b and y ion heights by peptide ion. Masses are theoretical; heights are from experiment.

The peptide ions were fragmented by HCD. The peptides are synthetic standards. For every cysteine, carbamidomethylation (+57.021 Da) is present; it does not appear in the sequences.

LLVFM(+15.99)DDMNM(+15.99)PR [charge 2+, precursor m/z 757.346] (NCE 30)
175.119 [3] "y1"
227.175 [100] "b2"
272.172 [32] "y2"
326.244 [23] "b3"
419.207 [5] "y3"
473.312 [2] "b4"
521.194 [13] "y8²⁺"
533.250 [10] "y4"
594.728 [34] "y9²⁺"
644.262 [10] "y10²⁺"
664.291 [12] "y5"
700.804 [1] "y11²⁺"
779.317 [18] "y6"
894.344 [47] "y7"
1041.380 [40] "y8"
1188.448 [49] "y9"
1287.517 [17] "y10"

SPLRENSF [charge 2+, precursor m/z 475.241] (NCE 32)
166.086 [100] "y1"
185.092 [18] "b2"
253.118 [33] "y2"
349.185 [32] "b6²⁺"
392.701 [9] "b7²⁺"
431.725 [57] "y7²⁺"
454.277 [10] "b4"
583.320 [15] "b5"
652.305 [40] "y5"
697.363 [93] "b6"
765.389 [89] "y6"
784.395 [46] "b7"
862.442 [24] "y7"

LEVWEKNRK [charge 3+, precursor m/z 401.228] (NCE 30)
147.113 [2] "y1"
243.134 [26] "b2"
273.180 [4] "y4²⁺"
303.214 [3] "y2"
337.701 [5] "y5²⁺"
342.202 [1] "b3"
417.257 [27] "y3"
430.741 [100] "y6²⁺"
480.275 [90] "y7²⁺"
528.285 [4] "b8²⁺"
544.796 [91] "y8²⁺"
545.352 [19] "y4"
674.394 [59] "y5"
860.474 [34] "y6"

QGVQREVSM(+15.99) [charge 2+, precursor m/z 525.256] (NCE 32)
166.053 [85] "y1"
186.087 [15] "b2"
253.085 [100] "y2"
285.156 [19] "b3"
349.683 [1] "b6²⁺"
352.154 [4] "y3"
383.182 [1] "y6²⁺"
399.217 [2] "b7²⁺"
432.716 [2] "y7²⁺"
442.733 [14] "b8²⁺"
569.315 [2] "b5"
637.297 [22] "y5"
698.358 [12] "b6"
765.356 [34] "y6"
797.426 [23] "b7"
864.424 [16] "y7"
884.458 [14] "b8"
921.446 [20] "y8"

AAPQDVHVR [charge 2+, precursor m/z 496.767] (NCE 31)
143.081 [4] "b2"
175.119 [5] "y1"
274.187 [2] "y2"
368.193 [3] "b4"
377.204 [3] "y6²⁺"
411.246 [5] "y3"
425.730 [100] "y7²⁺"
461.249 [4] "y8²⁺"
510.315 [8] "y4"
625.342 [25] "y5"
753.400 [17] "y6"
850.453 [16] "y7"

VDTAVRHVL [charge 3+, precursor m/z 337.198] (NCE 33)
132.102 [16] "y1"
215.103 [9] "b2"
231.170 [11] "y2"
312.203 [5] "y5²⁺"
347.722 [10] "y6²⁺"
368.229 [15] "y3"
387.187 [5] "b4"
398.245 [6] "y7²⁺"
524.330 [33] "y4"
623.399 [58] "y5"
642.357 [9] "b6"
694.436 [100] "y6"
779.416 [7] "b7"
795.484 [5] "y7"

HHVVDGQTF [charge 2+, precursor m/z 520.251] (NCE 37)
166.086 [100] "y1"
237.135 [13] "b4²⁺"
267.134 [39] "y2"
275.125 [69] "b2"
294.648 [10] "b5²⁺"
323.159 [11] "b6²⁺"
374.194 [37] "b3"
387.188 [4] "b7²⁺"
437.712 [4] "b8²⁺"
473.262 [25] "b4"
588.289 [25] "b5"
645.310 [21] "b6"
773.369 [23] "b7"

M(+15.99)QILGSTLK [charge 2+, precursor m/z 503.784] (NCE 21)
147.113 [10] "y1"
260.197 [1] "y2"
276.101 [69] "b2"
361.245 [4] "y3"
389.185 [52] "b3"
448.277 [6] "y4"
502.269 [21] "b4"
505.298 [63] "y5"
559.291 [2] "b5"
618.382 [100] "y6"
731.466 [90] "y7"
747.371 [1] "b7"
859.525 [11] "y8"

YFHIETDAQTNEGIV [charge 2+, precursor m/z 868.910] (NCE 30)
118.086 [11] "y1"
231.170 [27] "y2"
417.234 [9] "y4"
448.198 [100] "b3"
553.251 [17] "b9²⁺"
561.282 [36] "b4"
603.775 [27] "b10²⁺"
660.796 [18] "b11²⁺"
690.325 [35] "b5"
725.318 [42] "b12²⁺"
753.828 [12] "b13²⁺"
791.372 [26] "b6"
906.399 [54] "b7"
977.436 [71] "b8"
1105.495 [84] "b9"
1206.543 [45] "b10"
1320.585 [15] "b11"
1449.628 [22] "b12"
1506.650 [46] "b13"

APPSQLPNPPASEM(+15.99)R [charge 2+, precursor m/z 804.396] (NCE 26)
169.097 [16] "b2"
266.150 [3] "b3"
322.154 [4] "y2"
353.182 [3] "b4"
481.241 [12] "b5"
538.229 [3] "y4"
564.279 [1] "y10²⁺"
594.325 [84] "b6"
691.377 [1] "b7"
706.319 [4] "y6"
720.351 [19] "y13²⁺"
768.877 [48] "y14²⁺"
803.372 [34] "y7"
805.420 [24] "b8"
917.415 [3] "y8"
1014.467 [100] "y9"
1127.551 [14] "y10"
1255.610 [3] "y11"
1286.638 [1] "b13"
1342.642 [3] "y12"
1439.695 [19] "y13"

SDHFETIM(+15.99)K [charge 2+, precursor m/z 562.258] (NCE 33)
147.113 [62] "y1"
203.066 [5] "b2"
294.148 [73] "y2"
340.125 [100] "b3"
359.146 [3] "b6²⁺"
407.232 [11] "y3"
461.229 [66] "y7²⁺"
487.194 [33] "b4"
508.280 [15] "y4"
518.742 [8] "y8²⁺"
616.236 [46] "b5"
637.323 [20] "y5"
717.284 [70] "b6"
784.391 [50] "y6"
830.368 [21] "b7"
921.450 [5] "y7"
977.403 [6] "b8"